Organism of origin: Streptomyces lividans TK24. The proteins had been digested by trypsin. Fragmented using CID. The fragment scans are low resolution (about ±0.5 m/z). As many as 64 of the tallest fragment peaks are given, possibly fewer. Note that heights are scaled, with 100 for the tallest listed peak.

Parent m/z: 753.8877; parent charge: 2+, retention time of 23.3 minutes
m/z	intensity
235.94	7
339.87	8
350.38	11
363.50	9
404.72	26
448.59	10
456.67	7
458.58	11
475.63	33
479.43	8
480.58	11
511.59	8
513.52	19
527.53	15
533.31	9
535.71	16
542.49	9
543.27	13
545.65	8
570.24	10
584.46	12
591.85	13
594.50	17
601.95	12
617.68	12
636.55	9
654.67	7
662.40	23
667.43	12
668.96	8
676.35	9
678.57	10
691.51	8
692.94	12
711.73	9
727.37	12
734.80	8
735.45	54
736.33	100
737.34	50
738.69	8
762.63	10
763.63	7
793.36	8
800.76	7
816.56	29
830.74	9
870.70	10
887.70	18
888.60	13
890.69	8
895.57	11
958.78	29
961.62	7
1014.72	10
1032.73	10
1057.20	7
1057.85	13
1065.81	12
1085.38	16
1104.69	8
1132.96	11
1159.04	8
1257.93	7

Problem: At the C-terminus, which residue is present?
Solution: That is arginine (R).

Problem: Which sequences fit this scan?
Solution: SAFAATAAAQAAATAGR [99%]

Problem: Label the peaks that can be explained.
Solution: y5 475.63, y11 958.78, y9 816.56, y4 404.72, y10 887.70, y10 iso1 888.60, y7 617.68, y5-NH3 458.58, b12-H2O 1014.72, b9 762.63, b5 448.59, b12 1032.73, y10-NH3 870.70, b8 691.51, b10 890.69, b15-H2O 1257.93, b11 961.62

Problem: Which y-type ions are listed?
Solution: y4, y5, y7, y9, y10 and y11.

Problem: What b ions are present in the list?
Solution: b5, b8, b9, b10, b11 and b12.

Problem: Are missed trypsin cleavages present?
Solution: Zero.